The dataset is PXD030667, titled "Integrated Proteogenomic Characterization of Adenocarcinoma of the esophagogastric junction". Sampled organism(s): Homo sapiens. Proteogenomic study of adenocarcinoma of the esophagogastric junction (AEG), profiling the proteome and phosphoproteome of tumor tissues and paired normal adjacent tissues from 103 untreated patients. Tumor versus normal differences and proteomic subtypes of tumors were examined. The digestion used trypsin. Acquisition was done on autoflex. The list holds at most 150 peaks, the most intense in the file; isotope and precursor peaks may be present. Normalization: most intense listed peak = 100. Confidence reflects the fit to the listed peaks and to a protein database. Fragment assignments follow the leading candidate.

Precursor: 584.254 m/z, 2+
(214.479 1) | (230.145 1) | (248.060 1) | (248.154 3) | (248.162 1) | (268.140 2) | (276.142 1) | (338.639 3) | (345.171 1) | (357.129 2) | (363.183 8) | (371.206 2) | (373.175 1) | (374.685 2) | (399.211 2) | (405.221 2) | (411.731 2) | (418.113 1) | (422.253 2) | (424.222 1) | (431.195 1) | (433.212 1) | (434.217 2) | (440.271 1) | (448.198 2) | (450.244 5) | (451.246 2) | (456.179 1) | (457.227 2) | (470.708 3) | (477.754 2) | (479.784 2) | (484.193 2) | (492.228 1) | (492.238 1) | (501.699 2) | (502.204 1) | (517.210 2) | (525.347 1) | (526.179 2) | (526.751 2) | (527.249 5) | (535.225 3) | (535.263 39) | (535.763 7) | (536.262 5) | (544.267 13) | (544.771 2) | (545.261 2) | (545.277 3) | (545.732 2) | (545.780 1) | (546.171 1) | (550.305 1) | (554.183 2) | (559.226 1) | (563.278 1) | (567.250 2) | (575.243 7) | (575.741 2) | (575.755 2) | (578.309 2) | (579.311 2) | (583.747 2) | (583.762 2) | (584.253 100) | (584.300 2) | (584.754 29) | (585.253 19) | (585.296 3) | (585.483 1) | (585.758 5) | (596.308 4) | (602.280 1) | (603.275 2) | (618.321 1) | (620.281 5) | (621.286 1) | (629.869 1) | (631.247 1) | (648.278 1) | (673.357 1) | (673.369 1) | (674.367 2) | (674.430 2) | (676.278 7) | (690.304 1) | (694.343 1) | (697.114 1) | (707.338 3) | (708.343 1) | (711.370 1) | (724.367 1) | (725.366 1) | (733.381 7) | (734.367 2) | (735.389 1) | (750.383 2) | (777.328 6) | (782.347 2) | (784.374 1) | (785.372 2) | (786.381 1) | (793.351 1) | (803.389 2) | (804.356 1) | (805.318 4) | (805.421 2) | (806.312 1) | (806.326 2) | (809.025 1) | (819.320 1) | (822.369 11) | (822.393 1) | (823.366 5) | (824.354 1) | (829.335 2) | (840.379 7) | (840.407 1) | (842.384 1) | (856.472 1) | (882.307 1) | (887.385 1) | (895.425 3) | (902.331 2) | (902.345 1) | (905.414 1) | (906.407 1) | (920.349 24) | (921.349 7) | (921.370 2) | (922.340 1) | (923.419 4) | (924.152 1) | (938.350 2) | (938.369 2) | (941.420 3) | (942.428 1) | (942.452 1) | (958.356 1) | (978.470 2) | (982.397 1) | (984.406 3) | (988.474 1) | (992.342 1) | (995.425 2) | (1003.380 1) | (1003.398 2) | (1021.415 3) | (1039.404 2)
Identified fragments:
y2: 248.162
y3: 363.183
y4: 492.228
y5: 620.281
y6: 733.381
b2: 268.140
b5: 676.278
b5(2+): 338.639
b6: 805.318
b7: 920.349
b8: 1021.415
y2-H2O: 230.145
y3-H2O: 345.171
y5-H2O: 602.280
b3-NH3: 418.113
b4-H3PO4: 450.244
b5-H3PO4: 578.309
b6-H3PO4: 707.338
b7-H3PO4: 822.369
b7-H2O: 902.345
b8-H3PO4: 923.419
b8-H2O: 1003.398
a6: 777.328
precursor-H3PO4(2+): 535.263
precursor-H2O(2+): 575.243
precursor(2+): 584.253
b4-H3PO4+i: 451.246
precursor-H3PO4(2+)+i: 535.763
precursor-H3PO4(2+)+2i: 536.262
precursor-H2O(2+)+i: 575.741
precursor(2+)+i: 584.754
precursor(2+)+2i: 585.253
precursor(2+)+3i: 585.758
y5+i: 621.286
b6-H3PO4+i: 708.343
b6+i: 806.326
b7-H3PO4+i: 823.366
b7+i: 921.349
Best match: (-17.03)-QRS(+79.97)IQEDTK
Confidence: 0.99
Close rivals: none in contention
Modifications: cyclisation to pyroglutamate on the N-terminus and phosphorylation on S3
Theoretical neutral mass: 1166.4969 Da
Cleavages seen: 7 of 8
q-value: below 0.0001
Protein's organism: Homo sapiens
Neutral mass: 1166.493 Da
Residues the ladder does not order: Q1-R2